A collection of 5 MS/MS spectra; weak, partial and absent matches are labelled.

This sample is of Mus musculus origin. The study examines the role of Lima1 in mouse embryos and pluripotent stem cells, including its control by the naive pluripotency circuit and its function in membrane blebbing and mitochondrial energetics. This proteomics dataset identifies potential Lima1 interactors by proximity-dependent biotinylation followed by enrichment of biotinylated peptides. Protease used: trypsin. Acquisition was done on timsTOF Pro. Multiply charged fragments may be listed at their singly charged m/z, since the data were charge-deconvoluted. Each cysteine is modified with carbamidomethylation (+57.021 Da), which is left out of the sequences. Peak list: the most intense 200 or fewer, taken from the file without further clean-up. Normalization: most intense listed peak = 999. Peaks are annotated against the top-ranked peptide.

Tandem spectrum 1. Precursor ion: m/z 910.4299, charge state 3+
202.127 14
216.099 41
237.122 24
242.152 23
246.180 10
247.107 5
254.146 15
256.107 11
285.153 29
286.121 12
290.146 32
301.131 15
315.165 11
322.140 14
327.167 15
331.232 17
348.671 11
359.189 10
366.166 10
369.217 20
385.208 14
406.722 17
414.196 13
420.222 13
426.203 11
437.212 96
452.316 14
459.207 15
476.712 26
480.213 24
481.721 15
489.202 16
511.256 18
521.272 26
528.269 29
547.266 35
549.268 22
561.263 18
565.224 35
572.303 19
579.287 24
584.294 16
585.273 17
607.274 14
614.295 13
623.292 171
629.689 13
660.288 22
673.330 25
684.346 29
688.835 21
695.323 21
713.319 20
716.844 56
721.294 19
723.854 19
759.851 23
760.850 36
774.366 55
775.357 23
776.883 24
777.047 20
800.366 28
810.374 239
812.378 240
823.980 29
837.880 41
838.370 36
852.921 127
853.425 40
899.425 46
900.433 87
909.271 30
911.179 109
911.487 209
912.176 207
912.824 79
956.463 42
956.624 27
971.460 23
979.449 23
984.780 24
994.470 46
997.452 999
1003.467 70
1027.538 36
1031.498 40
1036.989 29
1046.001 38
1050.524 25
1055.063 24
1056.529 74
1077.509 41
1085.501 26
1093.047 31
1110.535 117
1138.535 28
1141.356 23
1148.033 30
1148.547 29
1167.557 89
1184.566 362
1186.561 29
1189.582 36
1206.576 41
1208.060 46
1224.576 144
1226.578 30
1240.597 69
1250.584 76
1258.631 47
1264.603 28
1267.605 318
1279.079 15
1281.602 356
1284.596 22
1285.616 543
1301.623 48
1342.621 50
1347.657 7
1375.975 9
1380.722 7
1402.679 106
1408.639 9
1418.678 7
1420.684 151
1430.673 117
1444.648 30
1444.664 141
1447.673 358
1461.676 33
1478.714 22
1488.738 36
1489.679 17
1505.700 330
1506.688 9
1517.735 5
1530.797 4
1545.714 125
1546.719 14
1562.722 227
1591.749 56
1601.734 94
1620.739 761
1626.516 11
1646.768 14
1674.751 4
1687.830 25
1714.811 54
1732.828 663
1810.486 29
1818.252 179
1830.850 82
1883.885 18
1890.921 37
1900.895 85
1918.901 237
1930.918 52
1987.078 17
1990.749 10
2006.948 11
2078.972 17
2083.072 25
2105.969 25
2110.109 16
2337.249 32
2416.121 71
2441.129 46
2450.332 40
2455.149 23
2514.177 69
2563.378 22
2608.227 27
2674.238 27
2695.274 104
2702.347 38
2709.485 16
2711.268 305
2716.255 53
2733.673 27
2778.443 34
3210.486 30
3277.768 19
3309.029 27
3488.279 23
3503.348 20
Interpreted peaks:
b(2)	216.099
int(QVG)	285.153
y(2)	290.146
int(YH)	301.131
b(3)	315.165
int(TYG)	322.140
int(VGVE)	385.208
y(3)	437.212
b(10)²⁺	528.269
y(4)	623.292
b(7)	800.366
b(16)²⁺	810.374
y(14)²⁺	837.880
b(9)	956.463
y(7)-H2O	979.449
b(19)-H2O²⁺	994.470
y(7)	997.452
b(19)²⁺	1003.467
y(8)	1110.535
b(21)-NH3²⁺	1138.535
y(9)	1167.557
b(11)	1184.566
y(10)-H2O	1206.576
y(21)²⁺	1208.060
y(10)	1224.576
b(12)-H2O	1267.605
y(11)	1281.602
b(12)	1285.616
b(13)-H2O	1430.673
y(12)	1444.664
b(14)	1505.700
y(13)	1545.714
y(13) 13C	1546.719
b(15)	1562.722
b(16)-H2O	1601.734
y(14)	1674.751
b(17)-H2O	1714.811
b(17)	1732.828
y(16)	1830.850
a(18)	1890.921
b(18)-H2O	1900.895
b(18)	1918.901
y(22)	2514.177
Best hit: SQVGYHQVGVETYGGGIWSTWFDR, secure

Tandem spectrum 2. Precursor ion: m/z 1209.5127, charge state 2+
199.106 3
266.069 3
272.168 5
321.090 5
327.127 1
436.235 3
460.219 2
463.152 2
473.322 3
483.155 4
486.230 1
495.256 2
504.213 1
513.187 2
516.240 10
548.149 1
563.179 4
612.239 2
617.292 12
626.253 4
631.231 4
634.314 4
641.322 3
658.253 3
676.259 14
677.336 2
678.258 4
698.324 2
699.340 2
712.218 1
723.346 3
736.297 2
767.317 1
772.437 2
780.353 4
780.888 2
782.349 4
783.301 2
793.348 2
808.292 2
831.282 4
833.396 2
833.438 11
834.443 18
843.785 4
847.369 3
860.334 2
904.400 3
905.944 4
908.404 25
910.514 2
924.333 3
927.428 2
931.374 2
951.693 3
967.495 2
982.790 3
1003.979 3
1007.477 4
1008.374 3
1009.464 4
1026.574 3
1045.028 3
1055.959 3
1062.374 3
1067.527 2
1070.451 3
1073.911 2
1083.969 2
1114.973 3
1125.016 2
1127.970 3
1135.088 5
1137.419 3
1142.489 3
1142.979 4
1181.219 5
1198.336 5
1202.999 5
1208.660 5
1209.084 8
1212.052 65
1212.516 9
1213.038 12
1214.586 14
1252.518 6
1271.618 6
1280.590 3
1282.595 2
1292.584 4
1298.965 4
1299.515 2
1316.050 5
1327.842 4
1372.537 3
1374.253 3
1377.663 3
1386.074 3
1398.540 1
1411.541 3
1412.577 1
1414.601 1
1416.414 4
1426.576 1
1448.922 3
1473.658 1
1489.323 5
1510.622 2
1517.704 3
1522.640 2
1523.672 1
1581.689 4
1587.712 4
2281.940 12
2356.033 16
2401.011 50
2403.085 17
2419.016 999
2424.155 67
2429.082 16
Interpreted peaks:
y(2)	272.168
y(4)	516.240
b(5)	563.179
y(5)	617.292
b(6)-H2O	658.253
b(6)	676.259
y(6)	780.353
y(7)	908.404
y(8)	1007.477
y(18)-NH3²⁺	1114.973
y(10)	1280.590
b(12)	1411.541
b(13)	1510.622
Best hit: GDM(+15.99)DQIM(+15.99)ESVLCVQYTDEPR, uncertain

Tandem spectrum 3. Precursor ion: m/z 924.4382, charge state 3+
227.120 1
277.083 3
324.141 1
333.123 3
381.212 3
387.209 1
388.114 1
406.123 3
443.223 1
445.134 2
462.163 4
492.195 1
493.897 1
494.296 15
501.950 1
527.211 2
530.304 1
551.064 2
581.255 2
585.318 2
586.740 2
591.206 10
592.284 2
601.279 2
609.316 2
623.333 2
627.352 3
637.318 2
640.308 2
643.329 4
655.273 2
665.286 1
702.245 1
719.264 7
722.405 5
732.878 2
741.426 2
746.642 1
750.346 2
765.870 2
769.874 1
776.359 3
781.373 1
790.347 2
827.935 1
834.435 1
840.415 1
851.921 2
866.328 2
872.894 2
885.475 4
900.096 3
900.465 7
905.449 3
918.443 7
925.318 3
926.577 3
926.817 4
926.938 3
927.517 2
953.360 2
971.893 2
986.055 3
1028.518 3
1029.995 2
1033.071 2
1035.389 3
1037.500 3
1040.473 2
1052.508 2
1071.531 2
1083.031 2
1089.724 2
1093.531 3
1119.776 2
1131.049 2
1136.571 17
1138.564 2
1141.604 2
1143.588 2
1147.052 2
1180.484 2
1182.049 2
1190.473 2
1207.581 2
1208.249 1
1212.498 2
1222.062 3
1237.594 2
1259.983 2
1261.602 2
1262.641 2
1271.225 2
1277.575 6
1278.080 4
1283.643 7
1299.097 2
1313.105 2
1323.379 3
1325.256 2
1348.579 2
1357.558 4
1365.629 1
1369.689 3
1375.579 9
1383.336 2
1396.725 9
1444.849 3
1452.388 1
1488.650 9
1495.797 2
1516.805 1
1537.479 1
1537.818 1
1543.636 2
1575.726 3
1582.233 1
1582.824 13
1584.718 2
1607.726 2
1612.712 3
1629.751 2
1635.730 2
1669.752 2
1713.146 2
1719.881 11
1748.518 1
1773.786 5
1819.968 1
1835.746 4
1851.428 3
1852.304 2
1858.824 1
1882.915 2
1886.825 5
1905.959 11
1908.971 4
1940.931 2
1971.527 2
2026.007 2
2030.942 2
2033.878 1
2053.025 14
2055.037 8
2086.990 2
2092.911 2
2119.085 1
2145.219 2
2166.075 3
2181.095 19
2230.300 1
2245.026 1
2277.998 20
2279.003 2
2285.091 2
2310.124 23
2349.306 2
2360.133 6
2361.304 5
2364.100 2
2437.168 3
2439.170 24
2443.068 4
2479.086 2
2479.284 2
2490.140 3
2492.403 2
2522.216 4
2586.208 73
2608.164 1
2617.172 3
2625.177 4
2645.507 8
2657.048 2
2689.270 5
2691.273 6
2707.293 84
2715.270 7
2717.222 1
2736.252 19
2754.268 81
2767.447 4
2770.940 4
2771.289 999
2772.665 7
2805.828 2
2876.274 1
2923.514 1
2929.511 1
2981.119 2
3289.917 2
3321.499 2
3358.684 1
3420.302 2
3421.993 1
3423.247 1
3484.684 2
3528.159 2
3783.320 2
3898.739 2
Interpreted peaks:
b(3)	333.123
b(4)-NH3	445.134
b(4)	462.163
y(4)	494.296
b(5)-CH4SO	527.211
b(5)	591.206
b(6)-NH3	702.245
b(6)	719.264
y(6)	722.405
b(7)	866.328
y(7)	885.475
b(8)-NH3	1035.389
y(9)	1136.571
y(18)-NH3²⁺	1147.052
b(10)-CH4SO	1212.498
b(20)²⁺	1277.575
b(20)²⁺ 13C	1278.080
y(10)	1283.643
b(21)²⁺	1313.105
b(11)-H2O	1357.558
b(11)	1375.579
y(11)	1396.725
b(12)	1488.650
y(12)	1495.797
y(13)	1582.824
a(13)	1607.726
b(13)	1635.730
y(14)	1719.881
a(15)	1858.824
b(15)	1886.825
y(15)	1905.959
y(16)	2053.025
y(17)	2181.095
b(18)	2277.998
b(18) 13C	2279.003
y(18)	2310.124
y(19)	2439.170
b(20)-CH4SO	2490.140
y(20)-CH4SO	2522.216
y(20)	2586.208
b(21)-NH3	2608.164
b(21)	2625.177
precursor	2771.289
Best hit: GQM(+15.99)EEQFWHSVLFHNYLDYLAK, probable

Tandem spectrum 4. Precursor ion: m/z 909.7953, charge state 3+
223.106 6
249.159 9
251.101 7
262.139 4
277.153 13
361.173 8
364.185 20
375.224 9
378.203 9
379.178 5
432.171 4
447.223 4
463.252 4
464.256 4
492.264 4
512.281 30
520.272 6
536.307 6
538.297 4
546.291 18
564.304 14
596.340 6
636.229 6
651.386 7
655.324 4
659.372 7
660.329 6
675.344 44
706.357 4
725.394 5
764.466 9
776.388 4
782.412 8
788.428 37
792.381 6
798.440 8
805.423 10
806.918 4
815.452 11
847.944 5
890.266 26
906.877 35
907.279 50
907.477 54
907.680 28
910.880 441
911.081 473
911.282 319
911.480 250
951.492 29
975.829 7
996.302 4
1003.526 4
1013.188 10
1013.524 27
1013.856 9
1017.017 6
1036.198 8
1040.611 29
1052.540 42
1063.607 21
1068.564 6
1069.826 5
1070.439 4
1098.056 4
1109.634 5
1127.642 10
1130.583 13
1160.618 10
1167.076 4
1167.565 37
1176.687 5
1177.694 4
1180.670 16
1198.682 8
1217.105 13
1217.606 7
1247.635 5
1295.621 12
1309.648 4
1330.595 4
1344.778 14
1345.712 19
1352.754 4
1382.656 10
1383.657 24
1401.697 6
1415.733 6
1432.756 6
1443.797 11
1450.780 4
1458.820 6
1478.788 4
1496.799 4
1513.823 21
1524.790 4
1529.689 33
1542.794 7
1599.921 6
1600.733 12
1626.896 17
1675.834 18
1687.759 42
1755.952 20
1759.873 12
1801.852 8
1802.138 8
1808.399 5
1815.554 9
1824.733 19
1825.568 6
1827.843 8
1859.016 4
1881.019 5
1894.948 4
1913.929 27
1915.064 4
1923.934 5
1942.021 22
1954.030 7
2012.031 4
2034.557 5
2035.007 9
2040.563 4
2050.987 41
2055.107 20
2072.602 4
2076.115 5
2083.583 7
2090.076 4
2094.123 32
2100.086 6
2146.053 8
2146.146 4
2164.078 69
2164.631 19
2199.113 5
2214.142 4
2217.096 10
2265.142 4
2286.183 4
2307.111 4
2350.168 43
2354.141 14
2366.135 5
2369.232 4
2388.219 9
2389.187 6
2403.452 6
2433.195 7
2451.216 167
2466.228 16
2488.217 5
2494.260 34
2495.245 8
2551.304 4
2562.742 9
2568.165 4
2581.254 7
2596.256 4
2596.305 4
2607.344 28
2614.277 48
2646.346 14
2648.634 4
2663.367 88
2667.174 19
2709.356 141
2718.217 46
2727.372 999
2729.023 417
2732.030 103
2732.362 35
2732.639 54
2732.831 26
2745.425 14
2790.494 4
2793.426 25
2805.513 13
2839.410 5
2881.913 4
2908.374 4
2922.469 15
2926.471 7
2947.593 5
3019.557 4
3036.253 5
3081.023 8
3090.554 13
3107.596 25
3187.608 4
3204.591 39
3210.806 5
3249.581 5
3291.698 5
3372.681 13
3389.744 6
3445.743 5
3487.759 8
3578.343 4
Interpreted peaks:
a(2)	249.159
y(2)	262.139
b(2)	277.153
y(3)	375.224
b(3)	378.203
int(SQDT)	432.171
b(4)-H2O	447.223
y(4)	512.281
a(5)	536.307
b(5)-H2O	546.291
b(5)	564.304
b(6)-H2O	659.372
y(5)	675.344
y(6)	788.428
y(7)	951.492
b(9)	1040.611
y(8)	1052.540
b(10)-H2O	1109.634
b(10)	1127.642
y(20)-NH3²⁺	1167.076
y(9)	1167.565
b(11)-H2O	1180.670
b(11)	1198.682
y(21)-H2O²⁺	1217.105
y(21)-H2O²⁺ 13C	1217.606
y(10)	1295.621
b(12)	1345.712
y(11)	1382.656
b(13)	1432.756
b(14)-CH4SO	1496.799
y(12)	1529.689
b(14)-H2O	1542.794
y(13)	1600.733
b(15)	1675.834
y(14)	1687.759
y(16)	1913.929
b(18)-H2O	2035.007
y(17)	2050.987
y(18)-H2O	2146.053
y(18)	2164.078
y(20)-CH4SO	2286.183
y(20)	2350.168
y(21)-H2O	2433.195
y(21)	2451.216
b(21)	2466.228
b(22)	2581.254
y(22)-H2O	2596.256
y(22)	2614.277
precursor	2727.372
Best hit: IYTSVLHLLSAM(+15.99)SQDTYLYHIDK, secure

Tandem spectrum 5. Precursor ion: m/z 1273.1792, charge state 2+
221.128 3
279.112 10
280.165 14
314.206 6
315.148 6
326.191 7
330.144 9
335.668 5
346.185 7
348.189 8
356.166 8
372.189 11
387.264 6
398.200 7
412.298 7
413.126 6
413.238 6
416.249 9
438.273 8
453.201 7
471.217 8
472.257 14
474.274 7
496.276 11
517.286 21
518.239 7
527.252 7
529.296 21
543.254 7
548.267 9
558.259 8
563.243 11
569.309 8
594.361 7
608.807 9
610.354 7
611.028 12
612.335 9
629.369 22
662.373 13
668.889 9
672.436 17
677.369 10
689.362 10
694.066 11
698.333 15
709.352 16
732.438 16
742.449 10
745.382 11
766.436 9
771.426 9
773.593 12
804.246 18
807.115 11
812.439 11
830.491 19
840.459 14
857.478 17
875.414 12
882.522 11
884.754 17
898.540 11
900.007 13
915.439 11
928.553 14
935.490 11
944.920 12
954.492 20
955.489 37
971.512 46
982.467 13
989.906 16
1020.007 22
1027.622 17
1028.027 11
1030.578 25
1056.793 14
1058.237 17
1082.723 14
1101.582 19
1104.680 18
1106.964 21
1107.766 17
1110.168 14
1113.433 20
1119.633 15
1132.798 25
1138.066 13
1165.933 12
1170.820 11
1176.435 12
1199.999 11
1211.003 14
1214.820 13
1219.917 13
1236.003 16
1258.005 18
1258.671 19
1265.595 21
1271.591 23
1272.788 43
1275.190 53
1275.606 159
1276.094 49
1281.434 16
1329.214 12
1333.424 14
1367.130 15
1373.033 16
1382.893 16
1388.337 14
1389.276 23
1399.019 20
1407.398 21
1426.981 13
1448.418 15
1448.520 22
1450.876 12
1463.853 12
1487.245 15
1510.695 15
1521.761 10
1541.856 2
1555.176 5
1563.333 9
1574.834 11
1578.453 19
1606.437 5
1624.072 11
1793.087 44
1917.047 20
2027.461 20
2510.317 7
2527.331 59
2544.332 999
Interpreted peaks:
y(3)	346.185
b(4)-H2O	398.200
b(5)	529.296
b(6)-H2O	612.335
y(6)	629.369
y(7)	742.449
b(8)	857.478
y(9)	928.553
b(9)-NH3	954.492
b(9)	971.512
y(10)	1027.622
y(15)	1574.834
Best hit: NSITLTNLNPGTEYVVSIIAVNGR, probable